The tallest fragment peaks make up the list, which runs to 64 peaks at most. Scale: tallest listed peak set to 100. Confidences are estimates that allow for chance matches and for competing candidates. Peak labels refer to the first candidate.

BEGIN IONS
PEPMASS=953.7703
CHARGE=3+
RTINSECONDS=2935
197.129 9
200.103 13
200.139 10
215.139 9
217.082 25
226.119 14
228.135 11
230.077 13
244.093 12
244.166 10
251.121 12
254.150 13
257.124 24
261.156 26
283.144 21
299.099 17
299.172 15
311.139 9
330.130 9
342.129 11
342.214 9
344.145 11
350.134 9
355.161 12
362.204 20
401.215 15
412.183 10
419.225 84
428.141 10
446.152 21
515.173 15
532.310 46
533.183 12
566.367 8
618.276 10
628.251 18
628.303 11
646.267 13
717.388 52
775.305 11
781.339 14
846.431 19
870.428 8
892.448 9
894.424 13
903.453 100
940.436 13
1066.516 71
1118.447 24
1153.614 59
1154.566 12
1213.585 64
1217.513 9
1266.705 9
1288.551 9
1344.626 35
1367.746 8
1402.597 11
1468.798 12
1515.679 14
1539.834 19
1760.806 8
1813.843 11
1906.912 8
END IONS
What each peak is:
200.14,internal NL-CO
217.08,b2+
228.14,internal NL
230.08,internal ND
244.09,internal EN
261.16,y2+
283.14,internal FY-CO
299.17,internal ANL
311.14,internal FY
330.13,internal DDV
344.15,internal LDD
350.13,internal YGE
362.20,y3+
401.22,y4-H2O+
419.23,y4+
428.14,b4-H2O+
446.15,b4+
515.17,b5-H2O+
532.31,y5+
533.18,b5+
618.28,a6+
628.25,b6-H2O+
646.27,b6+
717.39,y7+
775.31,b7+
846.43,y8+
903.45,y9+
1066.52,y10+
1118.45,b10+
1213.59,y11+
1217.51,b11+
1288.55,b12+
1344.63,y12+
1402.60,b13+
1515.68,b14+
Best match: SENDSIELDDVANLMFYGEGQIGTNK - secure
Formula: C121H187N31O47S; Monoisotopic mass: 2858.2916 Da; Bonds covered: 19 of 25; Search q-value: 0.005; Protein's organism: Plasmodium falciparum

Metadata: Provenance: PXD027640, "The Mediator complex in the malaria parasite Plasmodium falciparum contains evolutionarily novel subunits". Derived from Plasmodium falciparum 3D7. Recorded for this sample: strain: 3D7; genotype: PfMed31 HA-tagged; treatment: bait: PfMed31-HA. Cleaved with trypsin. Tandem mass spectra were obtained on Q Exactive.